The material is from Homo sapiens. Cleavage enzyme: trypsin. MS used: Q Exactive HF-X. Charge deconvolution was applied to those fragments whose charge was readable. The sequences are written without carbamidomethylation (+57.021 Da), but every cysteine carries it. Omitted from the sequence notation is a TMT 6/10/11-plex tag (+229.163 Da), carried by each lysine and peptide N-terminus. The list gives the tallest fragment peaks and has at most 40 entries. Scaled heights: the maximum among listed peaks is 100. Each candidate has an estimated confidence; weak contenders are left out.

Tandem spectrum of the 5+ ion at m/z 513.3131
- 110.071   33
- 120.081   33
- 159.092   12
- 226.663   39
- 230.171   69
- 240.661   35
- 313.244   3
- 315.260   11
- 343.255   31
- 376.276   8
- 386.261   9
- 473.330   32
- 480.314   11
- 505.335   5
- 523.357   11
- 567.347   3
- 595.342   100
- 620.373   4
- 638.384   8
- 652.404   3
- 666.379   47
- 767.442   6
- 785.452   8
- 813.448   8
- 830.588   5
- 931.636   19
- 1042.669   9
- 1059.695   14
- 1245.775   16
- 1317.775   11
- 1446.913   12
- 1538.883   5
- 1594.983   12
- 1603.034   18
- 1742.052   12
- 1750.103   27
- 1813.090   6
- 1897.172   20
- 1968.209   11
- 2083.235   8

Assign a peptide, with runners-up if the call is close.
LHDAFFKWQTKPK
Match confidence: 0.99

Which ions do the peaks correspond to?
y1 = 376.276; y2 = 473.330; y3 = 830.588; y4 = 931.636; y5 = 1059.695; y6 = 1245.775; y7 = 1603.034; y8 = 1750.103; y9 = 1897.172; y10 = 1968.209; y11 = 2083.235; b1 = 343.255; b2 = 480.314; b2^2+ = 240.661; b3 = 595.342; b4 = 666.379; b5 = 813.448; b7 = 1317.775; y5-NH3 = 1042.669; a1 = 315.260; a3 = 567.347; a4 = 638.384; a5 = 785.452; int(FK) = 505.335; int(FFK) = 652.404; imm. H = 110.071; imm. F = 120.081; imm. W = 159.092; intact tag = 230.171

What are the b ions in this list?
b1, b2, b3, b4, b5 and b7.

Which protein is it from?
Splicing factor 3B subunit 2 (SF3B2, Q13435), residues 571 to 583.

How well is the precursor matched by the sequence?
The m/z should be 513.3132 in theory, so the error is -0.1 ppm.